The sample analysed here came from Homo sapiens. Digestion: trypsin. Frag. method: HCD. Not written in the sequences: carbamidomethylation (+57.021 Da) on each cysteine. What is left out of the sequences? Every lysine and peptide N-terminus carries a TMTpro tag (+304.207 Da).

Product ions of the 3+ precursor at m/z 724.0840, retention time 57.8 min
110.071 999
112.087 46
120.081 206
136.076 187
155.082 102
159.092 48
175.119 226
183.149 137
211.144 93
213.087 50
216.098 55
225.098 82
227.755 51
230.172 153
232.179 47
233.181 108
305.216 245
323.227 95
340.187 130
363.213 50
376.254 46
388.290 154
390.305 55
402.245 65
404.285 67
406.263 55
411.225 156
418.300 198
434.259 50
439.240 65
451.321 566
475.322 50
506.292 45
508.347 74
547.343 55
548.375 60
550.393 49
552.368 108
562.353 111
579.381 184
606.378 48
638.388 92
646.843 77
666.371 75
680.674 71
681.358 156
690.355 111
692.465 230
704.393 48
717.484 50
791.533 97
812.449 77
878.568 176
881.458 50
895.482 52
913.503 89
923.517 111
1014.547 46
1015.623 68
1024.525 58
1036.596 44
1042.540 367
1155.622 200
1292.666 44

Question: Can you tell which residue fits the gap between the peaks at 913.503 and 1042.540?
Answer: The interval measures 129.037 and matches glutamate (E), residue mass 129.043.

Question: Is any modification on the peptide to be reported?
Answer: No modifications to list.

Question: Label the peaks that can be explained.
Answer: 451.32 is y1 +K; 579.38 is y2 +Q; 692.47 is y3 +L; 791.53 is y4 +V; 878.57 is y5 +S; 1015.62 is y6 +H; 418.30 is b1 +L; 475.32 is b2 +G; 638.39 is b3 +Y; 812.45 is b5 +SS; 913.50 is b6 +T; 1042.54 is b7 +E; 1155.62 is b8 +I; 646.84 is b9++ +H; 690.36 is b10++ +S; 562.35 is y2-NH3; 895.48 is b6-H2O; 1024.53 is b7-H2O; 681.36 is b10-H2O++; 390.31 is a1; 1014.55 is a7; 225.10 is HS internal; 110.07 is H immonium; 136.08 is Y immonium; 305.22 is cleaved tag

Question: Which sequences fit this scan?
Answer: {"LGYSSTEIHSVLQK": "almost certain"}

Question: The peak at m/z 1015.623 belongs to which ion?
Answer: m/z 1015.623 represents y6, namely the last 6 residues (HSVLQK), charge 1+.

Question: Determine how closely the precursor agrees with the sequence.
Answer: m/z (calc) = 724.0836; error = +0.5 ppm.

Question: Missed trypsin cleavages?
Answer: Zero.

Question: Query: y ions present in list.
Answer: y1, y2, y3, y4, y5 and y6.